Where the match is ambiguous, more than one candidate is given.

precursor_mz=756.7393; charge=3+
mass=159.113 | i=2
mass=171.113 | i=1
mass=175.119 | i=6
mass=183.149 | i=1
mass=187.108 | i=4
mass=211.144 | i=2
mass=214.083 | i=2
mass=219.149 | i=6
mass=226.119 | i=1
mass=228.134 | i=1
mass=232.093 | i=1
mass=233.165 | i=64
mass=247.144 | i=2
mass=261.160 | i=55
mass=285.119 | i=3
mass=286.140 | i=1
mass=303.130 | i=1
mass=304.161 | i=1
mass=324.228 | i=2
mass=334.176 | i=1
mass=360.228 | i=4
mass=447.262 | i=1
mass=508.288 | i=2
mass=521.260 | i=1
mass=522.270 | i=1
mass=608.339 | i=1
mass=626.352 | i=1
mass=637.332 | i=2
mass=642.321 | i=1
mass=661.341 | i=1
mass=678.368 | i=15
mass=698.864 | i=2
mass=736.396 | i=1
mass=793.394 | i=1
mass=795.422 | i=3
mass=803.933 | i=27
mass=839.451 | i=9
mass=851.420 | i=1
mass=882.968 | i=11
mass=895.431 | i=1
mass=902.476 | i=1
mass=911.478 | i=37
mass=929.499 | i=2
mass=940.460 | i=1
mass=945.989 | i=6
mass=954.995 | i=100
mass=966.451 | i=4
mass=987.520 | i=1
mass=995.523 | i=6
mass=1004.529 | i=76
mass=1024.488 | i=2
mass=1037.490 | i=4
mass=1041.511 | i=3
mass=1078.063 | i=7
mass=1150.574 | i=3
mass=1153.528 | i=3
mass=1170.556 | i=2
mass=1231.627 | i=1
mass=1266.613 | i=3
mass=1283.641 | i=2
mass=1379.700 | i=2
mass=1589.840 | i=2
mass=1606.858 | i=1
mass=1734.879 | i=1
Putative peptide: LFVSGSAPLLLETFDAFRER - confident
Elemental formula: C105H162N26O30; Calculated mass: 2267.1950 Da; Explained intensity: 93%; Bond coverage: 16 of 19; Neutral mass: 2267.196 Da; Residues the ladder does not order: P8-L9, A16-R18
Labelled peaks:
159.113 → internal VS-CO
175.119 → y1+
183.149 → internal PL-CO
187.108 → internal VS
211.144 → internal PL
214.083 → internal SGS-H2O
219.149 → internal FV-CO
232.093 → internal SGS
233.165 → a2+
247.144 → internal FV
261.160 → b2+
303.130 → internal SGSA
304.161 → y2+
324.228 → internal PLL
334.176 → internal FVS
360.228 → b3+
447.262 → b4+
521.260 → y8++
642.321 → y10++
661.341 → y5-NH3+
678.368 → y5+
698.864 → y11++
793.394 → y6+
795.422 → y13-NH3++
803.933 → y13++
839.451 → y14++
882.968 → y15++
902.476 → y16-H2O++
911.478 → y16++
940.460 → y7+
945.989 → y17-H2O++
954.995 → y17++
995.523 → y18-H2O++
1004.529 → y18++
1024.488 → y8-NH3+
1041.511 → y8+
1078.063 → y19++
1153.528 → y9-NH3+
1170.556 → y9+
1266.613 → y10-NH3+
1283.641 → y10+
1379.700 → y11-NH3+
1589.840 → y13-NH3+
1606.858 → y13+

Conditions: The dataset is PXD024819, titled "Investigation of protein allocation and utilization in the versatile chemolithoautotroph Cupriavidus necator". Biological source: Cupriavidus necator H16. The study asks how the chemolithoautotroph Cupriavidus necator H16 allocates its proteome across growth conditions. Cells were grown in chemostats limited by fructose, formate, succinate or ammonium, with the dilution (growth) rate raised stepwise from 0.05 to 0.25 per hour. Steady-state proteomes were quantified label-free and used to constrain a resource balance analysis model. Conditions of this sample: strain: H16 (DSM 428); genome: GCA_000009285.2; material: whole cells; setting: chemostat steady state; medium: minimal medium, ammonium limitation (fructose carbon source); dilution rate: 0.25 per hour. Proteolysis was carried out with trypsin. Fragmentation by HCD; spectra measured on Q Exactive HF.